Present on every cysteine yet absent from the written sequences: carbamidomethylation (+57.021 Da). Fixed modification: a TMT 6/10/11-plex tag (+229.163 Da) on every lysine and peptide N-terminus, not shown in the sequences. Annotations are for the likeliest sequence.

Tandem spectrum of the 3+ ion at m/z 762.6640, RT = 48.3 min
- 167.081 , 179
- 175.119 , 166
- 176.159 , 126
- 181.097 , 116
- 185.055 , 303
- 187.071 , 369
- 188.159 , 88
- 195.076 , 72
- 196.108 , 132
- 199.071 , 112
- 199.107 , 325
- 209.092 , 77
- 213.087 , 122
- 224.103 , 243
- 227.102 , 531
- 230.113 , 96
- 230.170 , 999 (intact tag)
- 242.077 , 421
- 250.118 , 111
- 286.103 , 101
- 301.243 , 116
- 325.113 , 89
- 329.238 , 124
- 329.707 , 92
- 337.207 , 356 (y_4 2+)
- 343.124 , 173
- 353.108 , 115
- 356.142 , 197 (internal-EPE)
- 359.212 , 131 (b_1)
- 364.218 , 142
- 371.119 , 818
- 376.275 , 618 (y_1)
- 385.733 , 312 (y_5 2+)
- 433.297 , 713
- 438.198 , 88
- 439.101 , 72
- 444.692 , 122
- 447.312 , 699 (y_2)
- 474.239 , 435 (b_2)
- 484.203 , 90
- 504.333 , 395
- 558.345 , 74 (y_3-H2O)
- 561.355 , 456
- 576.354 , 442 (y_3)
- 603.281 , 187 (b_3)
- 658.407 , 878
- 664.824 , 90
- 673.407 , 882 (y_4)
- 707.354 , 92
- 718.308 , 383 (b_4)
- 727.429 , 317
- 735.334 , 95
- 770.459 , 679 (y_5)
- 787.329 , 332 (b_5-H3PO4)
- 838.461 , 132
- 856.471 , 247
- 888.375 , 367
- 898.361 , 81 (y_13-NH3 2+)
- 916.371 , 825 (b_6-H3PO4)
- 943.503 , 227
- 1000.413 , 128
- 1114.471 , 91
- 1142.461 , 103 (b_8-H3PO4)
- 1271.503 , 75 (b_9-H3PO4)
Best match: EDEDS(ph)EPEEM(ox)PPEAK
How sure: near certain
PTMs: phosphorylation on S5 and oxidation on M10 | Formula: C86[13C]8H147N18[15N]2O41PS | Explained intensity: 44% | Backbone bonds with an ion: 9 of 14 | From protein: PEST proteolytic signal-containing nuclear protein (PCNP, Q8WW12) | Residues: 115-129 | Precursor neutral mass: 2284.970 Da

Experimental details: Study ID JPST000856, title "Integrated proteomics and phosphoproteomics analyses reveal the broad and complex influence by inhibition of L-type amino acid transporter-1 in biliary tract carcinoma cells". The sample under study is from Homo sapiens. Four biliary tract cancer cell lines were treated with the LAT1-specific inhibitor JPH203 to examine changes in protein expression and phosphorylation signalling. Treated and control samples of each cell line were labelled with tandem mass tags and analysed as whole proteome and as IMAC-enriched phosphoproteome, each labelled set split into several fractions. Sample conditions: strain: KKU-100; material: biliary tract cancer cells; extract: IMAC phosphopeptide enrichment. Protein cleavage by trypsin. The peptides were measured on Q Exactive.